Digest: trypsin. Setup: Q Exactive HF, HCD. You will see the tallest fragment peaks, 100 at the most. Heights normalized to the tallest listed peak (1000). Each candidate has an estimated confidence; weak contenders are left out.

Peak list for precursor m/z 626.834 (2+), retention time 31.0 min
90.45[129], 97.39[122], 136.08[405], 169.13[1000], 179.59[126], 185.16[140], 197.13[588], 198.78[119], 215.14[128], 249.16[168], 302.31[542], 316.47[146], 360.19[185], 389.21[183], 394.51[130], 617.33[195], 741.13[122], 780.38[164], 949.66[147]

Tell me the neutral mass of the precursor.
A neutral mass of 1251.653 Da follows from (m/z − 1.00728) × 2.

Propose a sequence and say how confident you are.
PVYIYDINQK (high)

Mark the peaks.
389.21 (y(3)); 617.33 (y(5)); 780.38 (y(6)); 197.13 (b(2)); 360.19 (b(3)); 169.13 (a(2)); 136.08 (imm. Y)